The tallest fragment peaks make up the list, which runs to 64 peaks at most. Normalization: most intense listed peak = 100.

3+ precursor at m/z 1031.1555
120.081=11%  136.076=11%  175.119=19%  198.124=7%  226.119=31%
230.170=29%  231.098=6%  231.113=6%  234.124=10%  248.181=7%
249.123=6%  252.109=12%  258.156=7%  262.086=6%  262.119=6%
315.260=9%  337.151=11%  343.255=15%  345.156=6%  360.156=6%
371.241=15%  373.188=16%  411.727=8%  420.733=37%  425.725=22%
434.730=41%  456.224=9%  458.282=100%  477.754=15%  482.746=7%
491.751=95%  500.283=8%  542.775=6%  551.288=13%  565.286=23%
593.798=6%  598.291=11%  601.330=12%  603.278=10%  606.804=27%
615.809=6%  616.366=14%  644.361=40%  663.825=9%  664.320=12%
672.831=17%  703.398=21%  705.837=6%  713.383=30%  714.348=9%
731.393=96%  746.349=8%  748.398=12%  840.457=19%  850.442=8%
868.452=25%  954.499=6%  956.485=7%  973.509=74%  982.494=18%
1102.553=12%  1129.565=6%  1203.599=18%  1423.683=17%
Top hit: [TMT6plex]-LDWSHNFTNM[Oxidation]LGYTEPQFTELM[Oxidation]R, 0.99
Modifications: a TMT 6/10/11-plex tag on the N-terminus, oxidation on M10 and oxidation on M22 | Mass error: +0.9 ppm | Observed mass: 3090.445 Da
Peaks accounted for:
120.081,imm F
136.076,imm Y
175.119,y1
198.124,PQ-CO internal
226.119,PQ internal
230.170,cleaved tag
231.098,TE internal
231.113,FT-H2O internal
234.124,NF-CO internal
249.123,FT internal
252.109,HN internal
258.156,y2-CH4SO
262.086,NM[Oxidation] internal
262.119,NF internal
315.260,a1
343.255,b1
371.241,y3-CH4SO
373.188,PQF internal
425.725,b5-H2O^2+
434.730,b5^2+
458.282,b2
482.746,b6-H2O^2+
491.751,b6^2+
500.283,y4-CH4SO
565.286,b7^2+
601.330,y5-CH4SO
603.278,PQFTE internal
606.804,b8-H2O^2+
615.809,b8^2+
616.366,a3
644.361,b3
663.825,b9-H2O^2+
664.320,b9-NH3^2+
672.831,b9^2+
703.398,a4
713.383,b4-H2O
731.393,b4
746.349,b10^2+
748.398,y6-CH4SO
840.457,a5
850.442,b5-H2O
868.452,b5
954.499,a6
973.509,y8-CH4SO
982.494,b6
1102.553,y9-CH4SO
1129.565,b7
1203.599,y10-CH4SO
1423.683,y12-CH4SO

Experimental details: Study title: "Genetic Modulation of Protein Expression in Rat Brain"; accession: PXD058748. Source species: Rattus norvegicus. Sample details: material: whole brain. The proteins had been digested by trypsin. Measured on Orbitrap Fusion (HCD).